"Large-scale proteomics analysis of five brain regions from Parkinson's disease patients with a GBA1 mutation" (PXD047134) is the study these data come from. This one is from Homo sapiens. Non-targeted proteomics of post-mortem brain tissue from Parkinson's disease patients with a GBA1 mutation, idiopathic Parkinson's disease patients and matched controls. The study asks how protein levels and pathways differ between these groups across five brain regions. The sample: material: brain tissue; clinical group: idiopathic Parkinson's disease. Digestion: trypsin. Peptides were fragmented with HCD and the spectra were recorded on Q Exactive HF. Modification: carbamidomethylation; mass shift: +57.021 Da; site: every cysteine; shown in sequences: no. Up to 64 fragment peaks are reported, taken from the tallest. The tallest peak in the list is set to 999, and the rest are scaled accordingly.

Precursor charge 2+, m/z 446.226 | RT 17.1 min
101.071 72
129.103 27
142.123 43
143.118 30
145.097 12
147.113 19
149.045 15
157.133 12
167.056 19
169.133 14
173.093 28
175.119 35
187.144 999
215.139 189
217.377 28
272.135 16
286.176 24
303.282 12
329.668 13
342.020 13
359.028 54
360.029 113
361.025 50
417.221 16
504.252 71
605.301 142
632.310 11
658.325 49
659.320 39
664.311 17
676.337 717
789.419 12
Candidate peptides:
1. LNTEGTEK (prob. 90%)
PTMs: none; Elemental formula: C36H62N10O16; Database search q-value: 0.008; Source protein: Disintegrin and metalloproteinase domain-containing protein 23 (ADAM23, O75077); Location: 630-637; Taxon: Homo sapiens; Precursor neutral mass: 890.437 Da
Assignments:
  129.10 y1-H2O
  147.11 y1
  664.31 y6